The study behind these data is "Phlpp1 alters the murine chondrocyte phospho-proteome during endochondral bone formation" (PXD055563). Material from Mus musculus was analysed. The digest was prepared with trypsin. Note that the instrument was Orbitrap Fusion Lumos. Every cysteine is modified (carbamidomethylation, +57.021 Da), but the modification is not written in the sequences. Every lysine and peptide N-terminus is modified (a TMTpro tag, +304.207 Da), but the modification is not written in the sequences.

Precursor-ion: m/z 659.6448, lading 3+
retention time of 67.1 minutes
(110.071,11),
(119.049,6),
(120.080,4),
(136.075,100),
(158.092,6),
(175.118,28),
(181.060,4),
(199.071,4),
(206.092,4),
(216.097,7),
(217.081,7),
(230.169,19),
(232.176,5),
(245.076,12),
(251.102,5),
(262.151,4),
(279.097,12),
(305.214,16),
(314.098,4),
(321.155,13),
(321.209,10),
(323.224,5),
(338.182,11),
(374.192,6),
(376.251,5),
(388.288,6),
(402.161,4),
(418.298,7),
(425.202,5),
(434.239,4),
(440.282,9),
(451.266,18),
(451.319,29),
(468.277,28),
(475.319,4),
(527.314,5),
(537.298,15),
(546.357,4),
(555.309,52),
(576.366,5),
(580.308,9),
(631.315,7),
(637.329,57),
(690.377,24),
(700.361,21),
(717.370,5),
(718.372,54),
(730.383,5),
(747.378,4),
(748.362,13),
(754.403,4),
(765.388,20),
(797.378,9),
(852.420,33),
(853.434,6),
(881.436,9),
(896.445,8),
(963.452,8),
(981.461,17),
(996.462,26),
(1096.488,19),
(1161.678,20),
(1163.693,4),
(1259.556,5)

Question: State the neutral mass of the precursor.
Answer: Mass (neutral) 1975.913 Da, computed as (m/z − 1.00728) × 3.

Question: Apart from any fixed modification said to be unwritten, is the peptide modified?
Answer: No reportable modification.

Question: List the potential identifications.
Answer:
  YSYYDESQGEIYR (0.99)

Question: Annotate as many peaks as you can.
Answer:
175.118: y(1)
338.182: y(2)
451.266: y(3)
580.308: y(4)
637.329: y(5)
765.388: y(6)
852.420: y(7)
981.461: y(8)
1096.488: y(9)
1259.556: y(10)
468.277: b(1)
555.309: b(2)
718.372: b(3)
881.436: b(4)
996.462: b(5)
158.092: y(1)-NH3
321.155: y(2)-NH3
434.239: y(3)-NH3
747.378: y(6)-H2O
748.362: y(6)-NH3
374.192: y(6)-H2O^2+
963.452: y(8)-H2O
537.298: b(2)-H2O
700.361: b(3)-H2O
440.282: a(1)
527.314: a(2)
690.377: a(3)
853.434: a(4)
199.071: int ES-H2O
216.097: int SQ
217.081: int ES
245.076: int DE
251.102: int SY
279.097: int YD
402.161: int ESQG
136.075: immonium Y
305.214: cleaved tag